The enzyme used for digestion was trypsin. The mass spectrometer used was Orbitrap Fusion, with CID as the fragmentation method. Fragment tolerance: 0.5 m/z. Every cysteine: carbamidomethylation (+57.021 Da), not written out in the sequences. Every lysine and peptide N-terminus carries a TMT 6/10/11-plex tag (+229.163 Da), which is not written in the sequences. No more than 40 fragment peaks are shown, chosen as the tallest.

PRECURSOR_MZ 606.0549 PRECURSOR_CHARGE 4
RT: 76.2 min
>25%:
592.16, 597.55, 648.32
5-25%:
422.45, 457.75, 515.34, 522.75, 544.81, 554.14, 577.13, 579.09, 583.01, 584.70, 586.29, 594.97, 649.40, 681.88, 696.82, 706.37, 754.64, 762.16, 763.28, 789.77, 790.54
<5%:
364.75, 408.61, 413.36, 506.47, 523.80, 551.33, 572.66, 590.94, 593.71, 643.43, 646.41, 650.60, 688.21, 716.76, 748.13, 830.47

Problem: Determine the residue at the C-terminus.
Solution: It is arginine (R).

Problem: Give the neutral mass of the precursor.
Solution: The expression (m/z − 1.00728) × 4 evaluates to 2420.190 Da.

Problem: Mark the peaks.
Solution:
551.33 → y5
648.32 → y6 +P
696.82 → y12 2+
754.64 → y13 2+ +D
789.77 → y14 2+ +A
706.37 → b4
422.45 → b5 2+ +H
646.41 → b9 2+
681.88 → b10 2+ +A
830.47 → b12 2+ +CH
554.14 → b12 3+
592.16 → b13 3+ +N
762.16 → y7 or b11 2+
649.40 → y6 13C

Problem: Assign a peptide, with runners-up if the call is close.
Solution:
  YLVTHADYVACHNPGYVGR (99%)

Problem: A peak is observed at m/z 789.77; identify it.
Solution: What appears at m/z 789.77 is y14 2+, namely the last 14 residues (ADYVACHNPGYVGR), charge 2+.

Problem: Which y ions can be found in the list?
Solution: y5, y6, y12, y13 and y14.